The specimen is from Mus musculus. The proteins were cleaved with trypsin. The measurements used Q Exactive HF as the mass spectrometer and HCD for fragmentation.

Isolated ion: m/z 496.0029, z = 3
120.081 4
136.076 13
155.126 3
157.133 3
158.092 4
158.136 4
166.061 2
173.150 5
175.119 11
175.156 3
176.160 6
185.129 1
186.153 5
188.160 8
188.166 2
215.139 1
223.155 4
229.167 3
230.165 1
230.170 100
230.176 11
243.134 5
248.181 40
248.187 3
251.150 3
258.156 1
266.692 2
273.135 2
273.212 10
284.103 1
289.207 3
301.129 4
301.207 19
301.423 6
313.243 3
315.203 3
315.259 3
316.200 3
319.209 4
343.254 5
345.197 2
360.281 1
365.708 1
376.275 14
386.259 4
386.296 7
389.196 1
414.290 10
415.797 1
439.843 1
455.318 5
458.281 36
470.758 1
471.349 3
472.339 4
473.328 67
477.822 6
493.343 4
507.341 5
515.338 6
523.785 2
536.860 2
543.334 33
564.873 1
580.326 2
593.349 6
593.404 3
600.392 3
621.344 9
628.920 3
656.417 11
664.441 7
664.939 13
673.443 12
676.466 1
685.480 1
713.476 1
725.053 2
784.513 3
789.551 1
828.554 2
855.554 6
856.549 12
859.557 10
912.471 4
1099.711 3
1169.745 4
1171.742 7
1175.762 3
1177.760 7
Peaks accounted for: intact tag (230.170), y2 (473.328), b3 (543.334), b1 (301.207), y1 (376.275), b4 (656.417), b2 (414.290), a1 (273.212), a2 (386.296), a3 (515.338), y2-H2O (455.318), b5(2+) (507.341), y4(2+) (472.339), y6(2+) (593.404), ELK[TMT6plex] internal (600.392), y5(2+) (536.860), LELK[TMT6plex] internal (713.476), y3(2+) (415.797)
Suggested sequence: [TMT6plex]-ALELK[TMT6plex]PK[TMT6plex] (99%)
Elemental formula: C61[13C]12H127N12[15N]3O16
Precursor error: -2.0 ppm
Intensity explained: 45%
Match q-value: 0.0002
Order taken from the database: none